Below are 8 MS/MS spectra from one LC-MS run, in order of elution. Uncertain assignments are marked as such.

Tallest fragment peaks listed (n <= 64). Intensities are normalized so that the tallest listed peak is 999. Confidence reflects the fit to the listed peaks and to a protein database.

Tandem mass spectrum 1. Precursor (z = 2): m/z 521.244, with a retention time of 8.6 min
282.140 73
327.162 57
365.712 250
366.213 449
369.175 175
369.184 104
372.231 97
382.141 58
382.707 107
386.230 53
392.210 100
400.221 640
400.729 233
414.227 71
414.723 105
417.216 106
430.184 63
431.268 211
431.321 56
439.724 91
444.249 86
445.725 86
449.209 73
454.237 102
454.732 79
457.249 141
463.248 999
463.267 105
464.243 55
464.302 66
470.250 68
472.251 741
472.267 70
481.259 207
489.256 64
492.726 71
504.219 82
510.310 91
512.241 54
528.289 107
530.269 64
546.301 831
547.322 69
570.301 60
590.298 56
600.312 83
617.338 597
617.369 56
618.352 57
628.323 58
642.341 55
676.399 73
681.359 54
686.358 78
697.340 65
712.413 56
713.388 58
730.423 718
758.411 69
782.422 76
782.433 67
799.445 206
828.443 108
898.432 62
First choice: GSS(ph)LADQRK
Estimated confidence: probable
Modifications: phosphorylation on S3 | Chemical formula: C38H69N14O18P | Monoisotopic mass: 1040.4652 Da | Share of listed intensity explained: 47% | Bonds covered: 6 of 8 | Neutral mass: 1040.473 Da
Marked peaks:
282.140 73 ?
327.162 57 b4-H3PO4
365.712 250 y6++
366.213 449 ?
369.175 175 ?
369.184 104 ?
372.231 97 ?
382.141 58 ?
382.707 107 ?
386.230 53 ?
392.210 100 ?
400.221 640 y7-H3PO4++
400.729 233 ?
414.227 71 ?
414.723 105 ?
417.216 106 ?
430.184 63 ?
431.268 211 y3
431.321 56 ?
439.724 91 ?
444.249 86 ?
445.725 86 ?
449.209 73 y7++
454.237 102 ?
454.732 79 ?
457.249 141 ?
463.248 999 ?
463.267 105 ?
464.243 55 ?
464.302 66 ?
470.250 68 ?
472.251 741 prec-H3PO4++
472.267 70 ?
481.259 207 ?
489.256 64 ?
492.726 71 y8++
504.219 82 ?
510.310 91 ?
512.241 54 prec-H2O++
528.289 107 y4-H2O
530.269 64 ?
546.301 831 y4
547.322 69 ?
570.301 60 ?
590.298 56 ?
600.312 83 y5-NH3
617.338 597 y5
617.369 56 ?
618.352 57 ?
628.323 58 ?
642.341 55 ?
676.399 73 ?
681.359 54 ?
686.358 78 ?
697.340 65 ?
712.413 56 y6-H2O
713.388 58 y6-NH3
730.423 718 y6
758.411 69 ?
782.422 76 ?
782.433 67 ?
799.445 206 y7-H3PO4
828.443 108 ?
898.432 62 ?

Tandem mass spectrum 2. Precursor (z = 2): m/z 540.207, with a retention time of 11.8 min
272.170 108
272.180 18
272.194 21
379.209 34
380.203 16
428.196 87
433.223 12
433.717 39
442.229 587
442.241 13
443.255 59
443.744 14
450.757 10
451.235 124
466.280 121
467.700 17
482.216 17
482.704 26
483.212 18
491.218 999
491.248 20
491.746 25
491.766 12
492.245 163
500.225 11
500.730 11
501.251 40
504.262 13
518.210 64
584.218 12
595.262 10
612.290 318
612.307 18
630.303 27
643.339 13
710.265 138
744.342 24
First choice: GS(ph)PRYS(ph)PR
Estimated confidence: probable
Modifications: phosphorylation on S2 and phosphorylation on S6 | Chemical formula: C39H64N14O18P2 | Monoisotopic mass: 1078.3998 Da | Share of listed intensity explained: 43% | Bonds covered: 2 of 7 | Neutral mass: 1078.399 Da
Marked peaks:
272.170 108 y2
272.180 18 ?
272.194 21 ?
379.209 34 y6-H3PO4++
380.203 16 b4-H3PO4
428.196 87 y6++
433.223 12 ?
433.717 39 ?
442.229 587 ?
442.241 13 ?
443.255 59 ?
443.744 14 ?
450.757 10 ?
451.235 124 ?
466.280 121 ?
467.700 17 ?
482.216 17 ?
482.704 26 ?
483.212 18 ?
491.218 999 prec-H3PO4++
491.248 20 ?
491.746 25 ?
491.766 12 ?
492.245 163 ?
500.225 11 ?
500.730 11 ?
501.251 40 ?
504.262 13 y4-H3PO4
518.210 64 ?
584.218 12 y4-H2O
595.262 10 ?
612.290 318 ?
612.307 18 ?
630.303 27 ?
643.339 13 ?
710.265 138 b6-H3PO4
744.342 24 ?

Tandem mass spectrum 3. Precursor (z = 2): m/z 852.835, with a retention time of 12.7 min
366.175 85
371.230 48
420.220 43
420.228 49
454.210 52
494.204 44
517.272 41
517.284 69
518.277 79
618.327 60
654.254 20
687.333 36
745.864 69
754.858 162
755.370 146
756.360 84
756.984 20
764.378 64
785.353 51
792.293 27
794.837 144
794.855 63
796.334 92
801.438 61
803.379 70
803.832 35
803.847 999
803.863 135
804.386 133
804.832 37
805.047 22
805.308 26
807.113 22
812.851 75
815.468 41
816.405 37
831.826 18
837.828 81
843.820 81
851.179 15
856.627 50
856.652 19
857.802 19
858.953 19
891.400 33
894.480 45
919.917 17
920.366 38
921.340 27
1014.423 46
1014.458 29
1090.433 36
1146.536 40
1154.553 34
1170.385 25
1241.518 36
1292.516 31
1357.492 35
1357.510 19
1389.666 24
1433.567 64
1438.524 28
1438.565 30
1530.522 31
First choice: HEVS(ph)ASTQS(ph)TPASSR
Estimated confidence: possible
Lower-ranked matches: HEVSAS(ph)TQS(ph)TPASSR [unlikely]; HEVS(ph)ASTQST(ph)PASSR [unlikely]
Too few site-determining ions to place the modification firmly.
Neutral mass: 1703.655 Da
Marked peaks for the leading candidate:
366.175 85 b3
371.230 48 ?
420.220 43 y4
420.228 49 ?
454.210 52 ?
494.204 44 ?
517.272 41 y5
517.284 69 ?
518.277 79 ?
618.327 60 y6
654.254 20 ?
687.333 36 y7-H3PO4
745.864 69 ?
754.858 162 ?
755.370 146 ?
756.360 84 ?
756.984 20 ?
764.378 64 ?
785.353 51 ?
792.293 27 b7
794.837 144 ?
794.855 63 ?
796.334 92 ?
801.438 61 ?
803.379 70 ?
803.832 35 ?
803.847 999 prec-H3PO4++
803.863 135 ?
804.386 133 ?
804.832 37 ?
805.047 22 ?
805.308 26 ?
807.113 22 ?
812.851 75 ?
815.468 41 ?
816.405 37 ?
831.826 18 ?
837.828 81 ?
843.820 81 prec-H2O++
851.179 15 ?
856.627 50 ?
856.652 19 ?
857.802 19 ?
858.953 19 ?
891.400 33 ?
894.480 45 ?
919.917 17 ?
920.366 38 b8
921.340 27 ?
1014.423 46 y9
1014.458 29 ?
1090.433 36 b10-H3PO4
1146.536 40 ?
1154.553 34 ?
1170.385 25 b10-H2O
1241.518 36 y12-H3PO4
1292.516 31 ?
1357.492 35 ?
1357.510 19 ?
1389.666 24 ?
1433.567 64 ?
1438.524 28 ?
1438.565 30 y13
1530.522 31 ?

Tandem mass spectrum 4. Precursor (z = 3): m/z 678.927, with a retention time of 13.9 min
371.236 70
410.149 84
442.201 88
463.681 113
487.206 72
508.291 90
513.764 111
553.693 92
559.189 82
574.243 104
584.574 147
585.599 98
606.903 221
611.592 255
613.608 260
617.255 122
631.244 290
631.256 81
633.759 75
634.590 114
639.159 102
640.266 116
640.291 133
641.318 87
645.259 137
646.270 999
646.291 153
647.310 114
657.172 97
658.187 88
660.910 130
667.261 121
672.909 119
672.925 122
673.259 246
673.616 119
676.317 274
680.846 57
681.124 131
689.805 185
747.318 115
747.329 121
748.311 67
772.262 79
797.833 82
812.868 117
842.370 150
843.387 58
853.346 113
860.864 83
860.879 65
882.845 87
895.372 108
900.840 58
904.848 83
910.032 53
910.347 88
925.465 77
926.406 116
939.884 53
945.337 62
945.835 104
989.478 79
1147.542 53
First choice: SES(ph)GTDLREHS(ph)PSESEK
Estimated confidence: possible
Lower-ranked matches: S(ph)ESGTDLREHS(ph)PSESEK [unlikely]
Too few site-determining ions to place the modification firmly.
Neutral mass: 2033.759 Da
Marked peaks for the leading candidate:
371.236 70 ?
410.149 84 ?
442.201 88 ?
463.681 113 b8++
487.206 72 ?
508.291 90 ?
513.764 111 ?
553.693 92 ?
559.189 82 b6-H3PO4
574.243 104 ?
584.574 147 ?
585.599 98 ?
606.903 221 y15+++
611.592 255 ?
613.608 260 ?
617.255 122 ?
631.244 290 b11-H3PO4++
631.256 81 ?
633.759 75 ?
634.590 114 ?
639.159 102 b6-H2O
640.266 116 ?
640.291 133 ?
641.318 87 ?
645.259 137 ?
646.270 999 prec-H3PO4+++
646.291 153 ?
647.310 114 ?
657.172 97 b6
658.187 88 ?
660.910 130 ?
667.261 121 ?
672.909 119 ?
672.925 122 prec-H2O+++
673.259 246 prec-NH3+++
673.616 119 ?
676.317 274 y6
680.846 57 ?
681.124 131 ?
689.805 185 y11++
747.318 115 y12++
747.329 121 ?
748.311 67 ?
772.262 79 b13++
797.833 82 y13++
812.868 117 ?
842.370 150 ?
843.387 58 ?
853.346 113 ?
860.864 83 y15-H3PO4++
860.879 65 ?
882.845 87 ?
895.372 108 ?
900.840 58 y15-H2O++
904.848 83 ?
910.032 53 ?
910.347 88 ?
925.465 77 ?
926.406 116 ?
939.884 53 ?
945.337 62 ?
945.835 104 ?
989.478 79 ?
1147.542 53 ?

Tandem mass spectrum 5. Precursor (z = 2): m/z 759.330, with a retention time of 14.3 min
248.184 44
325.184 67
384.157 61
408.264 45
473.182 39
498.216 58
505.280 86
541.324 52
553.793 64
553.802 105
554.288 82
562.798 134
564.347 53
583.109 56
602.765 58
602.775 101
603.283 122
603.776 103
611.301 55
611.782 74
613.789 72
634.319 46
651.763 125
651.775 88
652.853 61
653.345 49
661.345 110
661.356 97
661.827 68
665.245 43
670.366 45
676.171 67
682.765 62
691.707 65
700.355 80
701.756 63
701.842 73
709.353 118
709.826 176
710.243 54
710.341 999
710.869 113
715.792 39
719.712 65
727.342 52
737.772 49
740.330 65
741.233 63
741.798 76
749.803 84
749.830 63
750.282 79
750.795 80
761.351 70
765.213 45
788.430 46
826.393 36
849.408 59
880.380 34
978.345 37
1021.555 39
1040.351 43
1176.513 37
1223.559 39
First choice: SKPNLPS(ph)ESRS(ph)R
Estimated confidence: unlikely
Lower-ranked matches: SKPNLPS(ph)ES(ph)RSR [unlikely]; SKPNLPSES(ph)RS(ph)R [unlikely]; S(ph)KPNLPS(ph)ESRSR [unlikely]
Too few site-determining ions to place the modification firmly.
Neutral mass: 1516.645 Da
Marked peaks for the leading candidate:
248.184 44 ?
325.184 67 internal PNL
384.157 61 ?
408.264 45 ?
473.182 39 ?
498.216 58 y3
505.280 86 ?
541.324 52 ?
553.793 64 ?
553.802 105 ?
554.288 82 ?
562.798 134 ?
564.347 53 ?
583.109 56 ?
602.765 58 ?
602.775 101 y10-H3PO4++
603.283 122 ?
603.776 103 ?
611.301 55 ?
611.782 74 ?
613.789 72 ?
634.319 46 ?
651.763 125 y10++
651.775 88 ?
652.853 61 ?
653.345 49 ?
661.345 110 ?
661.356 97 ?
661.827 68 ?
665.245 43 ?
670.366 45 ?
676.171 67 ?
682.765 62 ?
691.707 65 ?
700.355 80 ?
701.756 63 ?
701.842 73 ?
709.353 118 ?
709.826 176 ?
710.243 54 ?
710.341 999 prec-H3PO4++
710.869 113 ?
715.792 39 ?
719.712 65 ?
727.342 52 ?
737.772 49 ?
740.330 65 ?
741.233 63 ?
741.798 76 ?
749.803 84 ?
749.830 63 ?
750.282 79 ?
750.795 80 ?
761.351 70 ?
765.213 45 ?
788.430 46 ?
826.393 36 ?
849.408 59 ?
880.380 34 y7-H3PO4
978.345 37 y7
1021.555 39 ?
1040.351 43 ?
1176.513 37 ?
1223.559 39 ?

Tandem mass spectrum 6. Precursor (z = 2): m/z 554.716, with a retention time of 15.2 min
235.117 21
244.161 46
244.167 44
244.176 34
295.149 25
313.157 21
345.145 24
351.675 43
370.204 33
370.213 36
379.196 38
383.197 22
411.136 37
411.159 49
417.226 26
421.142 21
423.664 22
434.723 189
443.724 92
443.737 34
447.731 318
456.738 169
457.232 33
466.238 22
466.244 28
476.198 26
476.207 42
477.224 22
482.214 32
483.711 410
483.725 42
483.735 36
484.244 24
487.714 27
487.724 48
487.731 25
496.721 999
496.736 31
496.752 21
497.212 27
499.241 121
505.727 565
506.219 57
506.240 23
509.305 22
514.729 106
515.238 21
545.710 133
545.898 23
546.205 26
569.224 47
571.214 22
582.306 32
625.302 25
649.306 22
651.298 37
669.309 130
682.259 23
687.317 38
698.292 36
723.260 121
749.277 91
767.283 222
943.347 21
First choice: S(ph)RSWTS(ph)PK
Estimated confidence: likely
Lower-ranked matches: SRS(ph)WTS(ph)PK [unlikely]
Too few site-determining ions to place the modification firmly.
Neutral mass: 1107.417 Da
Marked peaks for the leading candidate:
235.117 21 ?
244.161 46 ?
244.167 44 y2
244.176 34 ?
295.149 25 ?
313.157 21 b3-H3PO4
345.145 24 ?
351.675 43 ?
370.204 33 ?
370.213 36 ?
379.196 38 ?
383.197 22 ?
411.136 37 b3
411.159 49 y3
417.226 26 ?
421.142 21 ?
423.664 22 ?
434.723 189 ?
443.724 92 ?
443.737 34 ?
447.731 318 ?
456.738 169 ?
457.232 33 ?
466.238 22 ?
466.244 28 ?
476.198 26 ?
476.207 42 ?
477.224 22 ?
482.214 32 ?
483.711 410 ?
483.725 42 ?
483.735 36 ?
484.244 24 ?
487.714 27 ?
487.724 48 ?
487.731 25 ?
496.721 999 ?
496.736 31 ?
496.752 21 ?
497.212 27 ?
499.241 121 b4-H3PO4
505.727 565 prec-H3PO4++
506.219 57 ?
506.240 23 ?
509.305 22 ?
514.729 106 ?
515.238 21 ?
545.710 133 prec-H2O++
545.898 23 ?
546.205 26 prec-NH3++
569.224 47 ?
571.214 22 ?
582.306 32 ?
625.302 25 ?
649.306 22 ?
651.298 37 ?
669.309 130 ?
682.259 23 ?
687.317 38 ?
698.292 36 y5
723.260 121 ?
749.277 91 ?
767.283 222 b6-H3PO4
943.347 21 ?

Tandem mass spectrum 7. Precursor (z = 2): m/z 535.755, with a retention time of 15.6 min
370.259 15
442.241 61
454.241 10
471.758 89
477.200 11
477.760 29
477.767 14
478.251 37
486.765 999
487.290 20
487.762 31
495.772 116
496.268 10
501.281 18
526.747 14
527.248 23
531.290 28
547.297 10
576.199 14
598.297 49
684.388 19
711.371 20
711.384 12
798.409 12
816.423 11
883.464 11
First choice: RLGDSS(ph)LSR
Estimated confidence: possible
Lower-ranked matches: RLGDS(ph)SLSR [possible]; RLGDSSLS(ph)R [unlikely]
Too few site-determining ions to place the modification firmly.
Neutral mass: 1069.495 Da
Marked peaks for the leading candidate:
370.259 15 ?
442.241 61 b4
454.241 10 ?
471.758 89 ?
477.200 11 ?
477.760 29 ?
477.767 14 ?
478.251 37 ?
486.765 999 prec-H3PO4++
487.290 20 ?
487.762 31 ?
495.772 116 ?
496.268 10 ?
501.281 18 ?
526.747 14 prec-H2O++
527.248 23 prec-NH3++
531.290 28 y5-H3PO4
547.297 10 ?
576.199 14 ?
598.297 49 b6-H3PO4
684.388 19 ?
711.371 20 ?
711.384 12 b7-H3PO4
798.409 12 b8-H3PO4
816.423 11 y8-H3PO4
883.464 11 ?

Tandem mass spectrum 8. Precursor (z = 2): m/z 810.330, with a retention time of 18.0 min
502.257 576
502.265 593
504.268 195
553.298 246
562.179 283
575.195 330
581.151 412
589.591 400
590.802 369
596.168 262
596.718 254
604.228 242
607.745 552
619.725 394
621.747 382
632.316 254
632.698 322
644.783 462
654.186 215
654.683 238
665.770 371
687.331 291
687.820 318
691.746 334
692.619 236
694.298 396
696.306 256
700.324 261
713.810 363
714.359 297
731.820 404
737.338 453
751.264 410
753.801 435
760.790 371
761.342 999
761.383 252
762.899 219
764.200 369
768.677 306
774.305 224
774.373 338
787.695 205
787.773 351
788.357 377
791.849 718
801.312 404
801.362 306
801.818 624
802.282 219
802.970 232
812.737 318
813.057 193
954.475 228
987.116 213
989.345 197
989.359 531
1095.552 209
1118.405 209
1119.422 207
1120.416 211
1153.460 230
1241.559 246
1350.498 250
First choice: NY(ph)C(cam)SLRDETPER
Estimated confidence: possible
Lower-ranked matches: NYC(cam)S(ph)LRDETPER [unlikely]
Too few site-determining ions to place the modification firmly.
Neutral mass: 1618.645 Da
Marked peaks for the leading candidate:
502.257 576 ?
502.265 593 y4
504.268 195 ?
553.298 246 ?
562.179 283 ?
575.195 330 ?
581.151 412 ?
589.591 400 ?
590.802 369 ?
596.168 262 ?
596.718 254 ?
604.228 242 ?
607.745 552 ?
619.725 394 ?
621.747 382 ?
632.316 254 ?
632.698 322 ?
644.783 462 ?
654.186 215 ?
654.683 238 ?
665.770 371 ?
687.331 291 ?
687.820 318 ?
691.746 334 ?
692.619 236 ?
694.298 396 ?
696.306 256 ?
700.324 261 ?
713.810 363 ?
714.359 297 ?
731.820 404 ?
737.338 453 ?
751.264 410 ?
753.801 435 ?
760.790 371 ?
761.342 999 prec-H3PO4++
761.383 252 ?
762.899 219 ?
764.200 369 ?
768.677 306 ?
774.305 224 ?
774.373 338 ?
787.695 205 ?
787.773 351 ?
788.357 377 ?
791.849 718 ?
801.312 404 prec-H2O++
801.362 306 ?
801.818 624 prec-NH3++
802.282 219 ?
802.970 232 ?
812.737 318 ?
813.057 193 ?
954.475 228 ?
987.116 213 ?
989.345 197 ?
989.359 531 b7
1095.552 209 ?
1118.405 209 b8
1119.422 207 ?
1120.416 211 ?
1153.460 230 ?
1241.559 246 ?
1350.498 250 ?

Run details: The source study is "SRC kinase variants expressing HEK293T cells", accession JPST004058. The sample was taken from Homo sapiens. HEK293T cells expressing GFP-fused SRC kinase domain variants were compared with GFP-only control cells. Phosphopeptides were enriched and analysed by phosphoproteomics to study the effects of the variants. The digestion used trypsin.